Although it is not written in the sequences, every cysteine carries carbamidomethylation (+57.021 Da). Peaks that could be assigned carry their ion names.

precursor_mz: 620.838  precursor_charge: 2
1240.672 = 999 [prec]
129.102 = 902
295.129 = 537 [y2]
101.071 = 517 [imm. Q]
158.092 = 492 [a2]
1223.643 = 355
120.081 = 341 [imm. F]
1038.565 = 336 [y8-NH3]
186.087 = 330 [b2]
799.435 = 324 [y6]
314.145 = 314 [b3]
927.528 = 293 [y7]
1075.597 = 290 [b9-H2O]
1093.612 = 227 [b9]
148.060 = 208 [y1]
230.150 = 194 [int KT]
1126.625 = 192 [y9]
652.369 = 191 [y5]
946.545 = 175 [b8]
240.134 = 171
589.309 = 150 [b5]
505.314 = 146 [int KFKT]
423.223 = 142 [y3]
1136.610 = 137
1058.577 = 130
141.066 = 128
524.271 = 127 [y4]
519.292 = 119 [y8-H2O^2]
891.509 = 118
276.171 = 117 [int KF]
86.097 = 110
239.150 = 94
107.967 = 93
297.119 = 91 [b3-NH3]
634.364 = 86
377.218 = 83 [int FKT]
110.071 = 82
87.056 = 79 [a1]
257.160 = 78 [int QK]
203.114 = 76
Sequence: NAQKFKTKFE 0.99
Formula: C57H89N15O16 | Share of listed intensity explained: 74% | Protein: Ran-specific GTPase-activating protein (RANBP1, P43487) | Location: 147-156 | Observed mass: 1239.661 Da

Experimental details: The sample was sourced from Homo sapiens. Conditions of this sample: strain: HEK 293T cells (expression host); material: purified recombinant Sgk3 protein; extract: GluC digest. Digest: Glu-C. Which instrument? Q Exactive. The peak lists were processed by MaxQuant, which moves fragments of known charge to their 1+ m/z.